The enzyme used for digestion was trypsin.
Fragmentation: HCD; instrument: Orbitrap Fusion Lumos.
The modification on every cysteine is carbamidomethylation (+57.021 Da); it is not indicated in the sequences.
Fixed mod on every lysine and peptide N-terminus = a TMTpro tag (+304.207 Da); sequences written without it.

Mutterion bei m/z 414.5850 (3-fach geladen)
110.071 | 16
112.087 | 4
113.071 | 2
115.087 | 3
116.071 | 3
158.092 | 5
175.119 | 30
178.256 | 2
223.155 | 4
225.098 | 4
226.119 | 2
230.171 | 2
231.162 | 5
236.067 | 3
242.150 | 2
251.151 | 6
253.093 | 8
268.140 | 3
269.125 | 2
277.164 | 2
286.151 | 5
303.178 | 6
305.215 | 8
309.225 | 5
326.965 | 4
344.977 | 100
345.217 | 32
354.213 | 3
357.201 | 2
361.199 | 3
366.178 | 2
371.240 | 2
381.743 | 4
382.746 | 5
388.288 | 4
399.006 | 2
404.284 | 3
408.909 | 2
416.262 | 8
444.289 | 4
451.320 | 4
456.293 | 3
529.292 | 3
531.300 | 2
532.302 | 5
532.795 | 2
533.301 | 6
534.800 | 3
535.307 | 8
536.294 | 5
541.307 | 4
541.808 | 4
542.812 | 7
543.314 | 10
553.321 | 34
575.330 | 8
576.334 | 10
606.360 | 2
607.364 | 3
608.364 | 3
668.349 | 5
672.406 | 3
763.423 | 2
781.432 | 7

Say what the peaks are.
110.07 is Imm-H, 112.09 is Imm-R-NH3, 158.09 is y1-NH3, 175.12 is y1, 231.16 is b1^2+, 277.16 is y4^2+, 286.15 is y2-NH3, 303.18 is y2, 305.22 is tag ion, 345.22 is b3^2+, 366.18 is internal LDH, 408.91 is precursor-NH3^3+, 416.26 is y3, 535.31 is y4-H2O, 536.29 is y4-NH3, 553.32 is y4, 668.35 is y5, 672.41 is b3-NH3, 763.42 is y6-H2O, 781.43 is y6

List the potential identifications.
RLDHLQR
Estimated confidence: 99%

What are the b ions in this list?
b1 and b3.